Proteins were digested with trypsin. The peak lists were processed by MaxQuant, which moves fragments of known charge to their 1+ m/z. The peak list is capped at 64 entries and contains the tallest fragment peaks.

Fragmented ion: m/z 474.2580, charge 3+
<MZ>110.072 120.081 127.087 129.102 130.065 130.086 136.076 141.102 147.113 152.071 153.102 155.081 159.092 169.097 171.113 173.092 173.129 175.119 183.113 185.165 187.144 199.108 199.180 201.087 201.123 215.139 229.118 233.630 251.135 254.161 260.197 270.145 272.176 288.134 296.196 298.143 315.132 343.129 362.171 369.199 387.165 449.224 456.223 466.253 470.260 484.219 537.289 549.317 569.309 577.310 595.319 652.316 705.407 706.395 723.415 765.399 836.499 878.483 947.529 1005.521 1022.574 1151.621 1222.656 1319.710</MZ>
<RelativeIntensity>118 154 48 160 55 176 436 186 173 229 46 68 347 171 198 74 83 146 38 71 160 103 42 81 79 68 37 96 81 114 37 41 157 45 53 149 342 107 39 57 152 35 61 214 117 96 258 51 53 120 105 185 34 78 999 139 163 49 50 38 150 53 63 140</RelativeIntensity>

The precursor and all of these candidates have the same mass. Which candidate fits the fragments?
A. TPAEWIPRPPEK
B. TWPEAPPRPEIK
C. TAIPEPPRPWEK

A. Tally of matched b and y ions: 10 for A, 5 for B and 3 for C.

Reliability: 99%
Peaks accounted for: y1 147.113, y4 470.260, y6 723.415, y7 836.499, y8 1022.574, y9 1151.621, y10 1222.656, y11 1319.710, b2 199.108, b3 270.145, y1-H2O 129.102, y1-NH3 130.086, y6-H2O 705.407, y6-NH3 706.395, a2 171.113, AEW internal 387.165, PAEW internal 484.219, PRPPE internal 577.310, Imm-W 159.092